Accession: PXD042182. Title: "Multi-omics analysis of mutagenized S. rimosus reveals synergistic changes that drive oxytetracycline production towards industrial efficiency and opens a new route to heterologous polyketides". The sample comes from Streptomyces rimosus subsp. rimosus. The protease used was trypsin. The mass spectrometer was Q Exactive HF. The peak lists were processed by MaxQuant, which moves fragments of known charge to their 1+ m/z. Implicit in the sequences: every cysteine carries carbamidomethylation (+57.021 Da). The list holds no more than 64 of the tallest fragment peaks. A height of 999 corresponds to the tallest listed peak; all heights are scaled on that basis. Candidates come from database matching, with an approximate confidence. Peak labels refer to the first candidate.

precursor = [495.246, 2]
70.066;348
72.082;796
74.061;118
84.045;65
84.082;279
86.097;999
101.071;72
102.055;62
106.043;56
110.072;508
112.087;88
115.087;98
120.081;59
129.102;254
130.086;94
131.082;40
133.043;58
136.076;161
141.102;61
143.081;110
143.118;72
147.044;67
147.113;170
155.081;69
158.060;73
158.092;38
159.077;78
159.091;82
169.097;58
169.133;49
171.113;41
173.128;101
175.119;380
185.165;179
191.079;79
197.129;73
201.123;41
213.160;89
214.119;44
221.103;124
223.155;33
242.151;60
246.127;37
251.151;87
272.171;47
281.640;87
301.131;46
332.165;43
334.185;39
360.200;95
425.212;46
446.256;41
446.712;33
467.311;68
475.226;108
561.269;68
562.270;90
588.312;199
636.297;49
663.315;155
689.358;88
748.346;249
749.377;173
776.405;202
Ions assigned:
  72.082 imm V
  86.097 imm L/I
  112.087 imm R-NH3
  115.087 a2
  133.043 imm C(cam)
  143.081 b2
  158.092 y1-NH3
  175.119 y1
  242.151 b3
  360.200 y3
  475.226 y4
  588.312 y5
  748.346 y6
Peptide call: AAVCIDNAR
Posterior probability: 99%
Molecular formula: C39H68N14O14S | Monoisotopic mass: 988.4760 Da | Matched intensity: 39% | Order taken from the database: N7-A8